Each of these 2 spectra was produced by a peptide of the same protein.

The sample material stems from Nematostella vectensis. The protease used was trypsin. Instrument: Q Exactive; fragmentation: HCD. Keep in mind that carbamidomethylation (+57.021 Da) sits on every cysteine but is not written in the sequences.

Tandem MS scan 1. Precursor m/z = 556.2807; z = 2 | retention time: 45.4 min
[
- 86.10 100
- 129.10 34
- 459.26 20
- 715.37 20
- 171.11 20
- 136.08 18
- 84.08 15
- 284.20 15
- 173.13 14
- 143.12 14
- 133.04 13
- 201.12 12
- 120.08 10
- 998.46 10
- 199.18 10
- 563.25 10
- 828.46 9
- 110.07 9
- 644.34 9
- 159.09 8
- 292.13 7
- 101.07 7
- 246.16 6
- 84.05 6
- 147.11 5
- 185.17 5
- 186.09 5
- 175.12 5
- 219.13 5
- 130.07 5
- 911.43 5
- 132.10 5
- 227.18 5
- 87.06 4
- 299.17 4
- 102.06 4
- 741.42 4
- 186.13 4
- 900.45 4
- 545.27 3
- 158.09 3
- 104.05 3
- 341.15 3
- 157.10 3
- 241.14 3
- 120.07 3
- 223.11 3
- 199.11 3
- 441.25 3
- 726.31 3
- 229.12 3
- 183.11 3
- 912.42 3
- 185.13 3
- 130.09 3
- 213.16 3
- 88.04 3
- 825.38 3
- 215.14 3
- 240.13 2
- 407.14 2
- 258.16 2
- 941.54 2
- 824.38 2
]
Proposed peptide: ISGKYPSCSI
Confidence in the match: 0.99
Fragment assignments:
84.08: imm(K-NH3)
86.10: imm(L/I)
132.10: y1
133.04: imm(C(cam))
136.08: imm(Y)
173.13: a2
183.11: b2-H2O
201.12: b2
219.13: y2
240.13: b3-H2O
563.25: y5
715.37: b7-H2O
726.31: y6
911.43: y8
998.46: y9

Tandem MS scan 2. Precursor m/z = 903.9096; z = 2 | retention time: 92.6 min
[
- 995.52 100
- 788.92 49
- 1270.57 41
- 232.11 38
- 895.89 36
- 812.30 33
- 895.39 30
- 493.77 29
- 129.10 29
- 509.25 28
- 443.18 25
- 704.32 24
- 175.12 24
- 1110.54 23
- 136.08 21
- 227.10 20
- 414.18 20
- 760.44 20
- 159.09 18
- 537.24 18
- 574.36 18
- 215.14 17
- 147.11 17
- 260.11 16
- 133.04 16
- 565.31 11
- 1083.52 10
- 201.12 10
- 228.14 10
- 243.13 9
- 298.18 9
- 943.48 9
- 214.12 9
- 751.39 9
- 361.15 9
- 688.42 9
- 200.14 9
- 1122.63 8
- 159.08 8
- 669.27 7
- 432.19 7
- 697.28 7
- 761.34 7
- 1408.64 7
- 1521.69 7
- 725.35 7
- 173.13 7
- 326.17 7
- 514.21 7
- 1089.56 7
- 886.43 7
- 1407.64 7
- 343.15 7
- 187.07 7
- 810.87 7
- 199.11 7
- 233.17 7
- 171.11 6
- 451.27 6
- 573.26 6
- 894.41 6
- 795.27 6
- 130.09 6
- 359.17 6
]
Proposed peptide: GEVNHCDPFWNLYR
Confidence in the match: 0.99
Fragment assignments:
133.04: imm(C(cam))
136.08: imm(Y)
159.08: a2
159.09: imm(W)
175.12: y1
187.07: b2
200.14: int(NL-CO)
214.12: int(VN)
228.14: int(NL)
451.27: y3
509.25: a5
537.24: b5
565.31: y4
697.28: b6
704.32: y10(2+)
751.39: y5
761.34: y11(2+)
795.27: b7-NH3
810.87: y12(2+)
812.30: b7
895.39: precursor-NH3(2+)
895.89: precursor-NH3(2+) M+1
995.52: y7
1110.54: y8
1270.57: y9
1407.64: y10
1408.64: y10 M+1
1521.69: y11

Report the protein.
Phospholipase A2-like central domain-containing protein (NEMVEDRAFT_v1g148607, A7T773).

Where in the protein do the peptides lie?
GEVNHCDPFWNLYR (48-61), ISGKYPSCSI (64-73).

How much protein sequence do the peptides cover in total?
The peptides include 24 of the 82 residues of the protein (29%).